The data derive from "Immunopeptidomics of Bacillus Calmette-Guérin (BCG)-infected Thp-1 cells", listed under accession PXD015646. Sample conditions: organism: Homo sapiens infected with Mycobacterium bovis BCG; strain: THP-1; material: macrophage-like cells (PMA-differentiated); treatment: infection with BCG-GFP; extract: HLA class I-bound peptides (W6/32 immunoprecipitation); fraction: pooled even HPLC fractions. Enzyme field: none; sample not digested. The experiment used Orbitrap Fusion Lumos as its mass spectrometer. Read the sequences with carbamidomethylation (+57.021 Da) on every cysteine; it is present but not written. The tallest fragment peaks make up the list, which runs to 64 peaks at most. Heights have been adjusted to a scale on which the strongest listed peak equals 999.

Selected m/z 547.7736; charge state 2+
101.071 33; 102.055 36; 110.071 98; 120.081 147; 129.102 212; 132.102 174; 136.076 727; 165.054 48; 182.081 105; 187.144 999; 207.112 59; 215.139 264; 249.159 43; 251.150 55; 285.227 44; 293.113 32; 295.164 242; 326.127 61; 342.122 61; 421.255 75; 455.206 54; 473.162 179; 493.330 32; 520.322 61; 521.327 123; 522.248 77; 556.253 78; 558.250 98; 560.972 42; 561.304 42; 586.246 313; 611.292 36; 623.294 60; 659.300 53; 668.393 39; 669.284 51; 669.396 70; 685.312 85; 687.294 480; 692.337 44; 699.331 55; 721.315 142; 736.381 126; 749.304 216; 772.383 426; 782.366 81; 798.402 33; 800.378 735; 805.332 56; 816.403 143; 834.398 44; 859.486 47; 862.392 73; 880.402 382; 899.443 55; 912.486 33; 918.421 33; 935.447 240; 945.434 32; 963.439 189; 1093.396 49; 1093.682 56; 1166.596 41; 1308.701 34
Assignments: 132.102 = y1; 295.164 = y2; 692.337 = y5; 880.402 = y7; 215.139 = b2; 687.294 = b6; 800.378 = b7; 963.439 = b8; 816.403 = y7-CH4SO; 522.248 = b5-H2O; 623.294 = b6-CH4SO; 669.284 = b6-H2O; 736.381 = b7-CH4SO; 782.366 = b7-H2O; 899.443 = b8-CH4SO; 945.434 = b8-H2O; 187.144 = a2; 659.300 = a6; 772.383 = a7; 935.447 = a8; 326.127 = int MGH; 342.122 = int GHM(ox); 455.206 = int GHM(ox)L; 473.162 = int MGHM(ox); 110.071 = imm H; 136.076 = imm Y
Call: TLMGHM(ox)LYL (confidence 70%) or TLM(ox)GHMLYL (confidence 25%)
Source protein: HBS1-like protein (HBS1L, Q9Y450)
Residues: 275-283
Precursor neutral mass: 1093.533 Da